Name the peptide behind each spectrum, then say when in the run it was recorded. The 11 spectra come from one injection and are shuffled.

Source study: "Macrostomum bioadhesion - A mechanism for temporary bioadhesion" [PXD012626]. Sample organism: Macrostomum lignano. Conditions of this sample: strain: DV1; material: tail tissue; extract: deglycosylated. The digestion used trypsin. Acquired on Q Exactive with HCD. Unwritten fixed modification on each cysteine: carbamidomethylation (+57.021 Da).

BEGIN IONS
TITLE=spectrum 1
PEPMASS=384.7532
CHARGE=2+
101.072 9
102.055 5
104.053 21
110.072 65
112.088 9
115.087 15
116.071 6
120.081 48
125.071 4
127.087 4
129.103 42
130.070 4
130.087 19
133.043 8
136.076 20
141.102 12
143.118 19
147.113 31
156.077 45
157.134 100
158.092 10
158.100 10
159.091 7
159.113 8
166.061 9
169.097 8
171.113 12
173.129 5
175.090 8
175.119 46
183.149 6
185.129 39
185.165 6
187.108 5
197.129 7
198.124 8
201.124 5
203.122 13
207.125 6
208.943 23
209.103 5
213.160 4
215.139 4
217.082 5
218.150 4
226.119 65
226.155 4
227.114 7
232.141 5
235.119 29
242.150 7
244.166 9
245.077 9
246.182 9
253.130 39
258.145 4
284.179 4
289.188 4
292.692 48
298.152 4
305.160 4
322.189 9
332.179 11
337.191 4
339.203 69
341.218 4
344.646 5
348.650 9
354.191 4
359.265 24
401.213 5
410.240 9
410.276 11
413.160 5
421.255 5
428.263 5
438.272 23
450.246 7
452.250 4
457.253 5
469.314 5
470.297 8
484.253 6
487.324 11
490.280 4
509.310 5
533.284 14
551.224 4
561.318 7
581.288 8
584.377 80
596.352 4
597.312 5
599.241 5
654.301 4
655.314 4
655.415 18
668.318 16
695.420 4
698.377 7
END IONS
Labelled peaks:
* 101.072 = immonium Q
* 129.103 = y1-H2O
* 130.087 = y1-NH3
* 147.113 = y1
* 157.134 = a2
* 185.129 = b2
* 244.166 = y4^2
* 246.182 = y2
* 284.179 = y5-NH3^2
* 292.692 = y5^2
* 339.203 = int PQL
* 341.218 = int QLV
* 359.265 = y3
* 410.240 = b4
* 438.272 = int PQLV
* 469.314 = y4-H2O
* 470.297 = y4-NH3
* 487.324 = y4
* 584.377 = y5
* 655.415 = y6
Candidates, best first:
1) IAPQLVK (0.99)
tR = 26.5 min

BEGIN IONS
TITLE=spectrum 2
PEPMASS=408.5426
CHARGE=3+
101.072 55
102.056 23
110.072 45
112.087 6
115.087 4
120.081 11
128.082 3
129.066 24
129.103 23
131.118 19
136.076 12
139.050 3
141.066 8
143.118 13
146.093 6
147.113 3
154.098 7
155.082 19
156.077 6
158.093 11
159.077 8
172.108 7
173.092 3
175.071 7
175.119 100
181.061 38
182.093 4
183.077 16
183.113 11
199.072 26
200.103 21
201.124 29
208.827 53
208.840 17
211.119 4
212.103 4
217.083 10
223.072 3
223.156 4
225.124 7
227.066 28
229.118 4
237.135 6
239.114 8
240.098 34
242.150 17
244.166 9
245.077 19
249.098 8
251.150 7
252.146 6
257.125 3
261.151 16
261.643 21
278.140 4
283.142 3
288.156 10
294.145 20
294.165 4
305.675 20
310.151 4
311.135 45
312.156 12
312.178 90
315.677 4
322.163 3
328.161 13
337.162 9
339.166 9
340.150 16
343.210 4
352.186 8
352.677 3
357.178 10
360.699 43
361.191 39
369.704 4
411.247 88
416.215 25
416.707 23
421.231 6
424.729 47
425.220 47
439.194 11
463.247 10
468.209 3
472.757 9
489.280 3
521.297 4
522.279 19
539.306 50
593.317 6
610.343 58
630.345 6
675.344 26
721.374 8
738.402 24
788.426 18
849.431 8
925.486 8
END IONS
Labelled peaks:
* 101.072 = immonium Q
* 102.056 = a1
* 110.072 = immonium H
* 112.087 = immonium R-NH3
* 158.093 = y1-NH3
* 172.108 = int QA-CO
* 175.119 = y1
* 200.103 = int QA
* 201.124 = int DL-CO
* 217.083 = a2
* 227.066 = b2-H2O
* 229.118 = int DL
* 237.135 = int VH
* 242.150 = int LQ
* 245.077 = b2
* 257.125 = int QQ
* 261.643 = y4-NH3^2
* 305.675 = y5^2
* 312.178 = y2
* 328.161 = int QQA
* 340.150 = b3-H2O
* 357.178 = int DLQ
* 361.191 = y6-NH3^2
* 369.704 = y6^2
* 411.247 = y3
* 425.220 = y7-NH3^2
* 468.209 = b4-H2O
* 521.297 = y4-H2O
* 522.279 = y4-NH3
* 539.306 = y4
* 593.317 = y5-NH3
* 610.343 = y5
* 721.374 = y6-NH3
* 738.402 = y6
* 849.431 = y7-NH3
Candidates, best first:
1) EDLQQAQVHR (0.99)
tR = 19.7 min

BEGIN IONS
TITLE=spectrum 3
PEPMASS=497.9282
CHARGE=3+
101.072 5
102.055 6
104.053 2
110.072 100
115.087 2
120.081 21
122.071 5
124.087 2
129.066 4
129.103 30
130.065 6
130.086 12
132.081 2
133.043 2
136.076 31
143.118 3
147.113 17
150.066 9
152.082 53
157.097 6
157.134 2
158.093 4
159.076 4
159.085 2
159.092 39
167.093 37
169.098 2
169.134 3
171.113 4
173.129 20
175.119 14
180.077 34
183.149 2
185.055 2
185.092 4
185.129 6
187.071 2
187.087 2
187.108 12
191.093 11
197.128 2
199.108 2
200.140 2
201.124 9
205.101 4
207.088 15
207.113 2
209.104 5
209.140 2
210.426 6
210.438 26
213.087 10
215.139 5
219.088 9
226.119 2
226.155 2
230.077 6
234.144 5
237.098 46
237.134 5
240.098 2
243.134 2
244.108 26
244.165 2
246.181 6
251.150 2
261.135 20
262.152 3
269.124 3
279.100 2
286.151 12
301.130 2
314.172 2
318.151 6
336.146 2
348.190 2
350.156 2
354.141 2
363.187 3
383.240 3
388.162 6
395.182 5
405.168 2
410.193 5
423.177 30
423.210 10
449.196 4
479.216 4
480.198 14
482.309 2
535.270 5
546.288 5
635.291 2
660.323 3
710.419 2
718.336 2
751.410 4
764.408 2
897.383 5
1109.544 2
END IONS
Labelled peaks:
* 102.055 = a1
* 110.072 = immonium H
* 120.081 = immonium F
* 129.103 = y1-H2O
* 130.086 = y1-NH3
* 147.113 = y1
* 246.181 = y2
* 269.124 = b2-NH3
* 286.151 = b2
* 318.151 = b5^2
* 383.240 = y3
* 423.210 = b3
* 449.196 = b7^2
* 482.309 = y4
* 635.291 = b5
* 710.419 = y6
* 897.383 = b7
* 1109.544 = b9
Candidates, best first:
1) ERHPDFDIVHVK (0.99)
tR = 30.3 min

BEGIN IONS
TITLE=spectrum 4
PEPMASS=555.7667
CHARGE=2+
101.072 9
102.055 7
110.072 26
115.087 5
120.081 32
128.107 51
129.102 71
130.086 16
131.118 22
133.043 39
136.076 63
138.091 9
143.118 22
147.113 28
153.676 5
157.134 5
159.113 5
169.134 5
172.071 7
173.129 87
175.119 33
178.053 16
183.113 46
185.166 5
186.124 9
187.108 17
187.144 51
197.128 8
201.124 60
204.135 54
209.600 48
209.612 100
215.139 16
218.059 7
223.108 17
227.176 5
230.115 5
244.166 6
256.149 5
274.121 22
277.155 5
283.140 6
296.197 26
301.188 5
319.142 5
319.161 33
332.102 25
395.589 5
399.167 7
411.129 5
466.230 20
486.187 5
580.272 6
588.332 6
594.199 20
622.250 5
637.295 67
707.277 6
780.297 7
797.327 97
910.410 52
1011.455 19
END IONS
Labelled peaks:
* 120.081 = immonium F
* 129.102 = y1-H2O
* 130.086 = y1-NH3
* 133.043 = immonium C(cam)
* 147.113 = y1
* 172.071 = int GN
* 173.129 = a2
* 183.113 = b2-H2O
* 186.124 = y2-H2O
* 187.108 = y2-NH3
* 187.144 = int TL-CO
* 197.128 = int TL-H2O
* 201.124 = b2
* 204.135 = y2
* 215.139 = int TL
* 218.059 = int CG
* 274.121 = int LC
* 296.197 = b3-H2O
* 319.142 = int GNF
* 319.161 = y3
* 332.102 = int CGN
* 399.167 = y7^2
* 466.230 = y4
* 580.272 = y5
* 637.295 = y6
* 780.297 = y7-NH3
* 797.327 = y7
* 910.410 = y8
* 1011.455 = y9
Candidates, best first:
1) VTLCGNFDGK (0.99)
tR = 31.7 min

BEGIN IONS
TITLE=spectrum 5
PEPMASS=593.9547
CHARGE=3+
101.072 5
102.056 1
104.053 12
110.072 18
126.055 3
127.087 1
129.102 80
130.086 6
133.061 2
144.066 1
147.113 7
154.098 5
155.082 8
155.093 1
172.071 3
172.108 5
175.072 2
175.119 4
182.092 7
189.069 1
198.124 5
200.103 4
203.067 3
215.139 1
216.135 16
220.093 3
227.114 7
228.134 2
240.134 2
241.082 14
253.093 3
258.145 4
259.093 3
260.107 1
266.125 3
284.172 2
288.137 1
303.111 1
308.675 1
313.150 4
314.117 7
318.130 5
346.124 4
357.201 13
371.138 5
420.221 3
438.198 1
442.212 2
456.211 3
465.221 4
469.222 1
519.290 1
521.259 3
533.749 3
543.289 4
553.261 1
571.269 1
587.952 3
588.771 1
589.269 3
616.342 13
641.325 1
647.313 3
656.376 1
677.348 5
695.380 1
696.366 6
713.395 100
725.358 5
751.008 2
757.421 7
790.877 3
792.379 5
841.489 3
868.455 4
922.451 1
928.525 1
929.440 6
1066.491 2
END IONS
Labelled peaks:
* 101.072 = a1
* 102.056 = immonium E
* 104.053 = immonium M
* 110.072 = immonium H
* 129.102 = y1-H2O
* 130.086 = y1-NH3
* 147.113 = y1
* 172.108 = a2
* 182.092 = b2-H2O
* 200.103 = b2
* 258.145 = y2-H2O
* 260.107 = int AMG
* 288.137 = int MGV
* 314.117 = b3-NH3
* 371.138 = b4-NH3
* 456.211 = y9-H2O^2
* 465.221 = y9^2
* 469.222 = b5-H2O
* 521.259 = y5
* 533.749 = y10^2
* 587.952 = prec-H2O^3
* 588.771 = y11-H2O^2
* 589.269 = y11-NH3^2
* 647.313 = y12^2
* 677.348 = y7
* 725.358 = y14^2
* 790.877 = y15^2
* 792.379 = y8
* 929.440 = y9
* 1066.491 = y10
Candidates, best first:
1) QAMGVVQHHDGVSGTEK (0.99)
tR = 19.7 min

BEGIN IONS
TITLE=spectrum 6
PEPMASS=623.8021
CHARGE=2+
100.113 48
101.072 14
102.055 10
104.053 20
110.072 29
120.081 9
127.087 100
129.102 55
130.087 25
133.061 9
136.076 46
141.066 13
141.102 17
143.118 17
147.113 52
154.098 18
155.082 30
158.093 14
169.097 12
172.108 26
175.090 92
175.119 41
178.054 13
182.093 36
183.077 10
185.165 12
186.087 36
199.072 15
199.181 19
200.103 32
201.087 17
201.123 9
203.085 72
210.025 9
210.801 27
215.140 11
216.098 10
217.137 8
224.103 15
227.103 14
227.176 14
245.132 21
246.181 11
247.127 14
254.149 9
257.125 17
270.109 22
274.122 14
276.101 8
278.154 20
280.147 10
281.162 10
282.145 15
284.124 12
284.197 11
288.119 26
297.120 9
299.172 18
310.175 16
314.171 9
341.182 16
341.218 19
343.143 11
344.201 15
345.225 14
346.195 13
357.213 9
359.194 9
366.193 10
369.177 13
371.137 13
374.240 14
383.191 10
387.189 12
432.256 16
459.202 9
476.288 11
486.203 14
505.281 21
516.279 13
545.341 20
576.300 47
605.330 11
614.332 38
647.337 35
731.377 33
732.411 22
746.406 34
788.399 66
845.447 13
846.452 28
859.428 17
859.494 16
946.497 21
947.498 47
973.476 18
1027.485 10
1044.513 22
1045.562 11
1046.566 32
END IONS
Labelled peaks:
* 101.072 = immonium Q
* 102.055 = immonium E
* 104.053 = immonium M
* 129.102 = y1-H2O
* 130.087 = y1-NH3
* 147.113 = y1
* 175.090 = a2
* 203.085 = b2
* 246.181 = y2
* 257.125 = int ANA
* 274.122 = b3
* 284.124 = int GPE
* 357.213 = y3-NH3
* 366.193 = y6^2
* 371.137 = b4-NH3
* 374.240 = y3
* 459.202 = b5
* 486.203 = int PEMQ
* 505.281 = y4
* 731.377 = y6
* 788.399 = y7
* 859.428 = y8
* 973.476 = y9
* 1027.485 = y10-NH3
* 1044.513 = y10
Candidates, best first:
1) AMANAGPEMQVK (0.99)
Further peaks fit a co-eluting peptide: QAVTNGELGTVR (2+), giving y1 175.119, b2 200.103, b3 299.172, y4 432.256, y5 545.341, y8 845.447, y9 946.497, y10 1045.562
tR = 27.0 min

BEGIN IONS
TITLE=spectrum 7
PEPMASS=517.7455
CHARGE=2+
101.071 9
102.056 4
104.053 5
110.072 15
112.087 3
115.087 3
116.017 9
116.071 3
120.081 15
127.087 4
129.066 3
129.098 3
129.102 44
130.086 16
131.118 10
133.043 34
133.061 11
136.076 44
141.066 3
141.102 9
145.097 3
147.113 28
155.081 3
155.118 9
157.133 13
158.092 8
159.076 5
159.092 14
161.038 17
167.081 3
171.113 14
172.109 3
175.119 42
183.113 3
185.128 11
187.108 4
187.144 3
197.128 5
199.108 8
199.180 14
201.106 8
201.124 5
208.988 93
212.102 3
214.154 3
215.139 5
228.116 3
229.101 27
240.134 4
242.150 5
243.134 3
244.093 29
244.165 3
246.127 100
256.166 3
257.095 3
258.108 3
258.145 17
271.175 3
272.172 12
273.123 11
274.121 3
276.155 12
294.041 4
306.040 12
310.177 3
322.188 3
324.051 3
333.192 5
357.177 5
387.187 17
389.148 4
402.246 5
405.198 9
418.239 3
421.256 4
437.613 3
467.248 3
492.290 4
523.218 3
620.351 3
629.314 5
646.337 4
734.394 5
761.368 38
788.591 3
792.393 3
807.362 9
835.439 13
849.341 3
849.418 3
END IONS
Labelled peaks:
* 101.071 = immonium Q
* 102.056 = immonium E
* 129.102 = y1-H2O
* 130.086 = y1-NH3
* 133.043 = a1
* 147.113 = y1
* 246.127 = a2
* 258.145 = y2-H2O
* 274.121 = b2
* 276.155 = y2
* 357.177 = int IDQ
* 387.187 = y3-H2O
* 389.148 = b3
* 405.198 = y3
* 629.314 = y5-NH3
* 646.337 = y5
* 761.368 = y6
Candidates, best first:
1) CIDQLEEK (0.95)
tR = 25.8 min

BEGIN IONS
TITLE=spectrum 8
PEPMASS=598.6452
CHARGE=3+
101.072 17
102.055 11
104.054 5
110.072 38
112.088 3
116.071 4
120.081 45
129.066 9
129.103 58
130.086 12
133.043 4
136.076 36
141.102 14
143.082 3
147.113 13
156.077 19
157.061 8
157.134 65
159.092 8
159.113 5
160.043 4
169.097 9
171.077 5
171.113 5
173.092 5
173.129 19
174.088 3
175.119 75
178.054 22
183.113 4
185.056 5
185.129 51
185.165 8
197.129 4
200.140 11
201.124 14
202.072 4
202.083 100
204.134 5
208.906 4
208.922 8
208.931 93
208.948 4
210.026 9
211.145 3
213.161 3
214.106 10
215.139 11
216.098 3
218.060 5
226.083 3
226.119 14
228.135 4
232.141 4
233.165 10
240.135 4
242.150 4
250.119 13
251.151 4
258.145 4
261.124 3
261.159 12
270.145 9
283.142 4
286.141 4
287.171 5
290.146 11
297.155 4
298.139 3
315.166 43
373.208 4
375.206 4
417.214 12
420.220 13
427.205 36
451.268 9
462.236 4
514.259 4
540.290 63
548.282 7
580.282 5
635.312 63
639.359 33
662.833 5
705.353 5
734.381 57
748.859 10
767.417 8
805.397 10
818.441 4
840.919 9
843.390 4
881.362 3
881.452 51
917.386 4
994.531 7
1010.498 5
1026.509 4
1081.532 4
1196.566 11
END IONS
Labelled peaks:
* 101.072 = immonium Q
* 102.055 = immonium E
* 110.072 = immonium H
* 112.088 = immonium R-NH3
* 157.134 = a2
* 175.119 = y1
* 185.129 = b2
* 214.106 = y3^2
* 242.150 = int ALG
* 286.141 = int LGD
* 290.146 = y2
* 315.166 = int KDA
* 375.206 = y6-H2O^2
* 427.205 = y3
* 514.259 = b10^2
* 540.290 = y4
* 639.359 = y5
* 662.833 = y11^2
* 748.859 = y13^2
* 767.417 = y6
* 805.397 = y14^2
* 840.919 = y15^2
* 881.452 = y7
* 1010.498 = y8
* 1081.532 = y9
* 1196.566 = y10
Candidates, best first:
1) LALGDKDAENQVLHDR (0.99)
tR = 31.3 min

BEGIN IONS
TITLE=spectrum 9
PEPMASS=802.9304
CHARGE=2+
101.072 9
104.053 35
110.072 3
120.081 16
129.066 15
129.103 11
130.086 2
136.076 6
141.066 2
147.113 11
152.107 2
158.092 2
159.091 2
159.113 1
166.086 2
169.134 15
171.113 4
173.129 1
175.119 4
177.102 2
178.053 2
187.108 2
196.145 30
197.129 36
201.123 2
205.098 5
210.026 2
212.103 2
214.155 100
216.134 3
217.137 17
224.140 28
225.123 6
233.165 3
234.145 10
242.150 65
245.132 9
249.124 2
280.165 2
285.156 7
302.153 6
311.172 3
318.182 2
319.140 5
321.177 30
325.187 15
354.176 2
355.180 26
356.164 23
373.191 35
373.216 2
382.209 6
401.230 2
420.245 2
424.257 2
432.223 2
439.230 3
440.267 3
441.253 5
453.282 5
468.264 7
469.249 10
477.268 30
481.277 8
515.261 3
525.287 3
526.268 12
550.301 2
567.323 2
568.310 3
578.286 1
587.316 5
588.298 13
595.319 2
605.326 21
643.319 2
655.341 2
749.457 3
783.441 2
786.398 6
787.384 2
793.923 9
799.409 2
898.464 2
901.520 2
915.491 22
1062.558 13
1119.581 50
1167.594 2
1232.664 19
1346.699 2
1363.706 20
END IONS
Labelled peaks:
* 101.072 = a1
* 104.053 = immonium M
* 120.081 = immonium F
* 129.103 = y1-H2O
* 130.086 = y1-NH3
* 147.113 = y1
* 159.113 = int VS-CO
* 169.134 = int PV-CO
* 171.113 = int IG
* 177.102 = int GF-CO
* 187.108 = int VS
* 197.129 = int PV
* 205.098 = int GF
* 212.103 = int NP
* 214.155 = a2
* 216.134 = y2-H2O
* 217.137 = int IM-CO
* 224.140 = b2-H2O
* 225.123 = b2-NH3
* 234.145 = y2
* 242.150 = b2
* 245.132 = int IM
* 285.156 = int VQG
* 302.153 = int MIG
* 311.172 = int NPV
* 318.182 = int IGF
* 319.140 = int GFN
* 321.177 = y3
* 325.187 = int PVQ
* 355.180 = b3-H2O
* 356.164 = b3-NH3
* 373.191 = b3
* 382.209 = int PVQG
* 401.230 = y8^2
* 420.245 = y4
* 432.223 = int IGFN
* 439.230 = int NPVQ
* 468.264 = b4-H2O
* 469.249 = b4-NH3
* 477.268 = y5
* 481.277 = int PVQGV
* 525.287 = b5-H2O
* 526.268 = b5-NH3
* 568.310 = int PVQGVS
* 587.316 = y6-H2O
* 588.298 = y6-NH3
* 605.326 = y6
* 783.441 = y8-H2O
* 786.398 = b7-H2O
* 787.384 = b7-NH3
* 793.923 = prec-H2O^2
* 898.464 = y9-NH3
* 915.491 = y9
* 1062.558 = y10
* 1119.581 = y11
* 1167.594 = b11-H2O
* 1232.664 = y12
* 1363.706 = y13
Candidates, best first:
1) QIMIGFNPVQGVSSK (0.99)
tR = 47.0 min

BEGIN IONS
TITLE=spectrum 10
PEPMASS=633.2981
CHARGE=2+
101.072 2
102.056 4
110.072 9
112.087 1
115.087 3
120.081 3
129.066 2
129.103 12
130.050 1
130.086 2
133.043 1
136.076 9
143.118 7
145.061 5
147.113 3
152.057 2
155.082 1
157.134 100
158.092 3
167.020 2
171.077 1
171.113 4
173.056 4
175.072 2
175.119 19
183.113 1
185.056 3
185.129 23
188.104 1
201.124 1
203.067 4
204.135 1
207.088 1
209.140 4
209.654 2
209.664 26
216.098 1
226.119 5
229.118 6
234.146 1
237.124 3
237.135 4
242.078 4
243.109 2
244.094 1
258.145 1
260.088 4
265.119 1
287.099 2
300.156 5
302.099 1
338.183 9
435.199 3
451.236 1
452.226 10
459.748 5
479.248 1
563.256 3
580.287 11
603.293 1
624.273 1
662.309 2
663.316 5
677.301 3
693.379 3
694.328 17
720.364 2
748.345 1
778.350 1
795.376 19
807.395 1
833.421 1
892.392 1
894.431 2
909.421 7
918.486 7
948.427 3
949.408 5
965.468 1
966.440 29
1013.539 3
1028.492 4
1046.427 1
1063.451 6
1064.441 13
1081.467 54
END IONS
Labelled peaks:
* 101.072 = immonium Q
* 112.087 = immonium R-NH3
* 136.076 = immonium Y
* 145.061 = int DG-CO
* 157.134 = a2
* 158.092 = y1-NH3
* 173.056 = int DG
* 175.119 = y1
* 185.129 = b2
* 188.104 = int NT-CO
* 201.124 = int ID-CO
* 216.098 = int NT
* 229.118 = int ID
* 243.109 = int NQ
* 287.099 = int DGN
* 300.156 = b3
* 338.183 = y2
* 435.199 = y3-NH3
* 452.226 = y3
* 563.256 = y4-NH3
* 580.287 = y4
* 677.301 = y5-NH3
* 694.328 = y5
* 778.350 = y6-NH3
* 795.376 = y6
* 892.392 = y7-NH3
* 909.421 = y7
* 948.427 = y8-H2O
* 949.408 = y8-NH3
* 966.440 = y8
* 1063.451 = y9-H2O
* 1064.441 = y9-NH3
* 1081.467 = y9
Candidates, best first:
1) AIDGNTNQNYR (0.99)
tR = 20.1 min

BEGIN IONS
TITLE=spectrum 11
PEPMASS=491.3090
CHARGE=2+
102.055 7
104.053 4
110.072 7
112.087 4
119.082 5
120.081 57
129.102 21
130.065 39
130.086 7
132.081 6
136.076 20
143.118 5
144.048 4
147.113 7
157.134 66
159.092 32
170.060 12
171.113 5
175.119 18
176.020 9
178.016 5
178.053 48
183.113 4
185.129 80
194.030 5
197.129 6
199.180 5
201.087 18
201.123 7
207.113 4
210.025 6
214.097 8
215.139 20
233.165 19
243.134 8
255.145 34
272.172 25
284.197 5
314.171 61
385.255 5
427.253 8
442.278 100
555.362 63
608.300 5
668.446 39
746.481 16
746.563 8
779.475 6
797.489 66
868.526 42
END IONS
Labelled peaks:
* 102.055 = immonium E
* 112.087 = immonium R-NH3
* 143.118 = int IG-CO
* 157.134 = a2
* 171.113 = int IG
* 175.119 = y1
* 185.129 = b2
* 201.087 = int AE
* 215.139 = int EL-CO
* 243.134 = int EL
* 255.145 = y2-NH3
* 272.172 = y2
* 284.197 = int LIG
* 314.171 = b3
* 385.255 = y3
* 427.253 = b4
* 442.278 = y4
* 555.362 = y5
* 668.446 = y6
* 779.475 = y7-H2O
* 797.489 = y7
* 868.526 = y8
Candidates, best first:
1) IAELIGLPR (0.99)
tR = 43.9 min